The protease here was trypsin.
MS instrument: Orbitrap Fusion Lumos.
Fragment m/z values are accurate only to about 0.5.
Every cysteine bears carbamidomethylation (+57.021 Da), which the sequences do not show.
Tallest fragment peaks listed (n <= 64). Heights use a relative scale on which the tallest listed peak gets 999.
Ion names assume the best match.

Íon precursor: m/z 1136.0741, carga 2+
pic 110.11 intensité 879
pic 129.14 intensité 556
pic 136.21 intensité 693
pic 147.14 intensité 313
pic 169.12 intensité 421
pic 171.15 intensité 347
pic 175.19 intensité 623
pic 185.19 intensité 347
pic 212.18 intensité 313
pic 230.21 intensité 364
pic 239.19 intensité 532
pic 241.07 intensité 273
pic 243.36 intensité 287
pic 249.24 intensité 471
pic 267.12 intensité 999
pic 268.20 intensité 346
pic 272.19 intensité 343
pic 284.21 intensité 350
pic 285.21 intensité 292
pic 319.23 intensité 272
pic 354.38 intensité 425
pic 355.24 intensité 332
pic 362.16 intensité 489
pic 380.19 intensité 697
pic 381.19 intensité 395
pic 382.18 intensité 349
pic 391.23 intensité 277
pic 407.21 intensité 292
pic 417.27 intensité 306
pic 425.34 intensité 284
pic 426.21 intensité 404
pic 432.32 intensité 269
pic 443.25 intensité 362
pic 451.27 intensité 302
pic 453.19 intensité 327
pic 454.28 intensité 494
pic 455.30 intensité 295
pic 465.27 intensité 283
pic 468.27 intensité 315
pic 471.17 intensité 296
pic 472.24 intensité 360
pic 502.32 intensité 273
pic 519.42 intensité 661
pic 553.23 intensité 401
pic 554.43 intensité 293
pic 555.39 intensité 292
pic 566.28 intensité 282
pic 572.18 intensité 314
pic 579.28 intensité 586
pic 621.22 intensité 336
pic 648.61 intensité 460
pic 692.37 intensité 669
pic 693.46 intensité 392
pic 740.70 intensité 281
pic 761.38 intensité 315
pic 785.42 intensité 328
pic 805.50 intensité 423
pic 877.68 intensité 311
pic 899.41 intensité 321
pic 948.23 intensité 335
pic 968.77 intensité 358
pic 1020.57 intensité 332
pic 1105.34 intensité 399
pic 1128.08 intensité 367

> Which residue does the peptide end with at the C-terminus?
Lysine, symbol K.

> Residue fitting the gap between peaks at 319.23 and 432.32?
A gap of 113.09 fits leucine or isoleucine (L/I), residue mass 113.08.

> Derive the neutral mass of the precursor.
Neutral mass: 2270.134 Da; formula: (m/z − 1.00728) × 2.

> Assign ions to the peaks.
267.12 [b2], 380.19 [b3], 136.21 [Imm-Y], 692.37 [b6], 519.42 [y5], 579.28 [b5], 129.14 [y1-H2O], 239.19 [a2], 362.16 [b3-H2O], 805.50 [b7], 693.46 [b6 isotope], 785.42 [y7], 147.14 [y1], 451.27 [b4], 502.32 [y5-NH3], 319.23 [y3], 432.32 [y4]

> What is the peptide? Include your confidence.
HELAQLLGFENYAHESLATK (99%)

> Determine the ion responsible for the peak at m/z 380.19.
The peak at m/z 380.19 is b3: the first 3 residues (HEL), charge 1+.

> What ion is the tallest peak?
m/z 267.12 is assigned as b2, that is, the first 2 residues (HE), charge 1+.

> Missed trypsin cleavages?
Count: 0.